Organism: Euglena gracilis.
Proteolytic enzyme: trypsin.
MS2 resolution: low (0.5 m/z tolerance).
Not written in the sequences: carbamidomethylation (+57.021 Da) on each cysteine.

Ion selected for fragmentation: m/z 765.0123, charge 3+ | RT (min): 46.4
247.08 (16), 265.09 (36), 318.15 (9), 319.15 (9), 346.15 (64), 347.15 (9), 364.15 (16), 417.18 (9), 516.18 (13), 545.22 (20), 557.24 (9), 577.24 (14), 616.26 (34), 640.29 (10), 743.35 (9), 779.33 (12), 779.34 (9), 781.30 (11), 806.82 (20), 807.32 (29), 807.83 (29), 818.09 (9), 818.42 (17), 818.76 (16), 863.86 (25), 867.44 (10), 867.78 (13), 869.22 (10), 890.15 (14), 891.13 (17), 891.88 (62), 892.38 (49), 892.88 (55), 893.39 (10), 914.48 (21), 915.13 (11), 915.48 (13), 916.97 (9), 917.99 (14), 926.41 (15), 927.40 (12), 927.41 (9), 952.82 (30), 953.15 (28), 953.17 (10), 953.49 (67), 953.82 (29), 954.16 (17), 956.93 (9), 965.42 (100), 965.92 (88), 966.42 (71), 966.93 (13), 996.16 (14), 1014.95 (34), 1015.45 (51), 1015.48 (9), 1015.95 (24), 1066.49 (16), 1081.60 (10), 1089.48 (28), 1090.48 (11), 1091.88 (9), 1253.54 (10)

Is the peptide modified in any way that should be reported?
No reportable modification.

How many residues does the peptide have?
Peptide length = 19 residues.

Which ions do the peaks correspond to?
| m/z | ion |
|---|---|
| 616.26 | y5 |
| 779.33 | y6 +Y |
| 926.41 | y7 +F |
| 1089.48 | y8 +Y |
| 545.22 | y8^2 |
| 807.32 | y13^2 |
| 863.86 | y14^2 +L |
| 891.88 | y15^2 +G |
| 965.42 | y16^2 +F |
| 1015.45 | y17^2 +V |
| 265.09 | b2 +YT |
| 364.15 | b3 +V |
| 247.08 | b2-H2O |
| 346.15 | b3-H2O |
| 1090.48 | y8 M+1 |

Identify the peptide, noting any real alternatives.
YTVFGLGDSTYYFYCHTAK, 0.99